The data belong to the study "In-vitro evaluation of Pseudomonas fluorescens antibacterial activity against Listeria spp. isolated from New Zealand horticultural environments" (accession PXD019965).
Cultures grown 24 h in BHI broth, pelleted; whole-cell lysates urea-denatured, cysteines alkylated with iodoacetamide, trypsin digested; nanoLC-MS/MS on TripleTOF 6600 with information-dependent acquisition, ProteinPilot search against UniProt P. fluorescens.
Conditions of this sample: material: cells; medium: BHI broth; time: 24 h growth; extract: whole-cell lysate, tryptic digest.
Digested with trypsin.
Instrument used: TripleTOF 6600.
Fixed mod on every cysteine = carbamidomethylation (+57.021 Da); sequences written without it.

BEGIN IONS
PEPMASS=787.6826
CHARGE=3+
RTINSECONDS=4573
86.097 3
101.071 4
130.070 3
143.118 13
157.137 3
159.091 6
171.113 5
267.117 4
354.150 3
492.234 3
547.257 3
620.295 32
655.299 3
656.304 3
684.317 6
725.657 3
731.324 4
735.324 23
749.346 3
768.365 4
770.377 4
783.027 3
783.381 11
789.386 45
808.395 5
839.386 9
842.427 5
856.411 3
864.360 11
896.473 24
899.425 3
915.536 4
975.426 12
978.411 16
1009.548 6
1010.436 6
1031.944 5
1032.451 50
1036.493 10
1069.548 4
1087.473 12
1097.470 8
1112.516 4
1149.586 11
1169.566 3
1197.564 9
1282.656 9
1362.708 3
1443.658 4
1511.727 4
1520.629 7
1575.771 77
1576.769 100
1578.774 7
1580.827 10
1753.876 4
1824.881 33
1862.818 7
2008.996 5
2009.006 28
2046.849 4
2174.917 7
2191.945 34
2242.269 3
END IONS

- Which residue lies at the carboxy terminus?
  Arginine (R).

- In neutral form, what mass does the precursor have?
  The expression (m/z − 1.00728) × 3 evaluates to 2360.026 Da.

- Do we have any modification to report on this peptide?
  No modifications to list.

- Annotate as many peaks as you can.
  492.234 is y3 +WMR, 620.295 is y5 +GA, 735.324 is y6 +D, 864.360 is y7 +E, 978.411 is y8 +N, 1031.944 is y16(2+), 171.113 is b2 +AV, 842.427 is b7, 1197.564 is b10 +PEE, 749.346 is b12(2+) +WN, 143.118 is a2, 1169.566 is a10, 101.071 is immonium Q, 159.091 is immonium W

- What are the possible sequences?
  AVQNSWRPEEWNEDGAWMR
Estimated confidence: confident, 99%

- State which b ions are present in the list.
  b2, b7, b10 and b12.

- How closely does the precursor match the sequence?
  The m/z calculates to 787.6870, so the error is -5.6 ppm.

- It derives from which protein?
  Phosphoribosylformylglycinamidine synthase (purL, A0A5E6MNB0), residues 1270 to 1288.

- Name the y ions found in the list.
  y3, y5, y6, y7, y8 and y16.